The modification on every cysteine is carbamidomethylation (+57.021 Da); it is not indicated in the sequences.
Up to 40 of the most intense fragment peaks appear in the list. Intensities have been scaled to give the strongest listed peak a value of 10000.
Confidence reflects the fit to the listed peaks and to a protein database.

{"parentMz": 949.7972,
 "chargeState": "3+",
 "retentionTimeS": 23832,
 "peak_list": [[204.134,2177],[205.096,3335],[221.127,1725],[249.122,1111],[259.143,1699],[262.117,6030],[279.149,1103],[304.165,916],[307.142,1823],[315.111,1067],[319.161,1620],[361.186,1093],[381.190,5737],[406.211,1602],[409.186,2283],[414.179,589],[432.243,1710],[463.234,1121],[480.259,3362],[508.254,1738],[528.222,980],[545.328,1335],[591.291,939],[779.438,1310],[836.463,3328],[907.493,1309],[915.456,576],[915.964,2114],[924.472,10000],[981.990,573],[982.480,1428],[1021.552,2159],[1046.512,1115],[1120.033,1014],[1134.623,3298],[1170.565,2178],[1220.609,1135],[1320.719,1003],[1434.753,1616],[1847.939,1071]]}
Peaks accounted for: 204.13 (y2 +GK), 319.16 (y3 +D), 432.24 (y4 +L), 545.33 (y5 +L), 779.44 (y7 +PH), 836.46 (y8 +G), 907.49 (y9 +A), 1134.62 (y11 +LN), 1320.72 (y13 +SV), 1434.75 (y14 +N), 1847.94 (y18), 924.47 (y18 2+), 981.99 (y19 2+ +D), 1046.51 (y20 2+ +E), 1120.03 (y21 2+ +F), 1170.57 (y22 2+ +T), 205.10 (b2 +GF), 262.12 (b3 +G), 409.19 (b4 +F), 508.25 (b5 +V), 915.96 (y18-NH3 2+), 591.29 (b6-H2O), 381.19 (a4), 480.26 (a5), 221.13 (int(TF-CO)), 249.12 (int(TF)), 304.17 (int(GFV)), 315.11 (int(PGC)), 414.18 (int(PGCV)), 528.22 (int(PGCVN))
Assignment: GFGFVTFEDPGCVNSVLNAGPHLLDGK
Estimated confidence: 0.99
Next best: nothing close
Elemental formula: C128H191N33O39S
Calculated monoisotopic mass: 2846.3698 Da
Precursor error: +0.0 ppm
Explained intensity: 83%
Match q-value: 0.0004
Precursor neutral mass: 2846.370 Da
Stretches of unproven order: G1-F2, P10-V13, S15-V16, L17-N18, P21-H22, G26-K27

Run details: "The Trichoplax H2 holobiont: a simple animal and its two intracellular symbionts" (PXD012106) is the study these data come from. This sample is of Trichoplax sp. H2 origin. The enzyme used for digestion was trypsin. Run on Q Exactive, fragmented with HCD.